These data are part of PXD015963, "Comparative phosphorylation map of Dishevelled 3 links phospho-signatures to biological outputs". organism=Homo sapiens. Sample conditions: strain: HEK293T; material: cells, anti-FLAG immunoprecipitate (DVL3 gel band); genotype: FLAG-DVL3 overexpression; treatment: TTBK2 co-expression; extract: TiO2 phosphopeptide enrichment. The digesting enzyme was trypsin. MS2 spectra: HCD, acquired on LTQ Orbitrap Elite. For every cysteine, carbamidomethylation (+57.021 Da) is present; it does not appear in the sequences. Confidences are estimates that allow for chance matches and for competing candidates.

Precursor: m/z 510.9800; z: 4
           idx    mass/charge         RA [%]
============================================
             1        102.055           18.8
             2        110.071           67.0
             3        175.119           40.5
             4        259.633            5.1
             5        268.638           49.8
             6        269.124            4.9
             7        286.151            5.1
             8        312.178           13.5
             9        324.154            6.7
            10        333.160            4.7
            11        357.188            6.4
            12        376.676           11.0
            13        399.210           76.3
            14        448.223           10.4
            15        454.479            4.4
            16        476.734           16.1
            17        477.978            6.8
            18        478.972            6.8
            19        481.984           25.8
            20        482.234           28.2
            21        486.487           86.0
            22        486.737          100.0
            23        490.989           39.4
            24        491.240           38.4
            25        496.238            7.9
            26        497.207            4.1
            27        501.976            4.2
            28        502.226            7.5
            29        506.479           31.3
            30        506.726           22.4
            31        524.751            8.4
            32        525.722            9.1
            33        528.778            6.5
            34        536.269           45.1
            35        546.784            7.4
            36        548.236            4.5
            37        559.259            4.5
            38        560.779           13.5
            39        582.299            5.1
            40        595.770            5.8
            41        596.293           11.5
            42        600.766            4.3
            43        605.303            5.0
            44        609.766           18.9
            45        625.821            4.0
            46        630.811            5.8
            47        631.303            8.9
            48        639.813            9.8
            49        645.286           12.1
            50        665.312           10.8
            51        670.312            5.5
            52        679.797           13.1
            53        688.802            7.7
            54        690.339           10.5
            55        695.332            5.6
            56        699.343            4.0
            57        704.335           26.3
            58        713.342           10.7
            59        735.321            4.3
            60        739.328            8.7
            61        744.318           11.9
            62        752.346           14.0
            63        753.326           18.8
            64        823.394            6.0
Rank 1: ERAPSERS(ph)GPAASEHSHR
Confidence: favoured, 75%
Other possibilities: ERAPS(ph)ERSGPAASEHSHR (outside chance, 25%)
The site of the modification is ambiguous.
Protein match: Segment polarity protein dishevelled homolog DVL-3 (DVL3, Q92997)
Residues: 618-635
Protein's organism: Homo sapiens
Precursor neutral mass: 2039.891 Da
Labelled peaks for the leading candidate:
ion	m/z
y1	175.119
y2	312.178
y3	399.210
y4	536.269
y4(2+)	268.638
y5	665.312
y5(2+)	333.160
y6	752.346
y6(2+)	376.676
y9(2+)	496.238
y10(2+)	524.751
b2	286.151
b3	357.188
b6	670.312
b8(2+)	497.207
b9(2+)	525.722
b11(2+)	609.766
b12(2+)	645.286
b13(2+)	688.802
b14(2+)	753.326
b15(3+)	548.236
y4-H2O(2+)	259.633
y5-H2O(2+)	324.154
y6-NH3	735.321
y11-H3PO4(2+)	559.259
b2-NH3	269.124
b8-H3PO4(2+)	448.223
b9-H3PO4(2+)	476.734
b11-H3PO4(2+)	560.779
b11-H2O(2+)	600.766
b12-H3PO4(2+)	596.293
b13-H3PO4(2+)	639.813
b13-H2O(2+)	679.797
b14-H3PO4(2+)	704.335
b14-H2O(2+)	744.318
a1	102.055
prec-H3PO4(4+)	486.487
prec-H2O(4+)	506.479
prec-NH3(4+)	506.726
Imm-H	110.071
prec-H3PO4(4+) iso1	486.737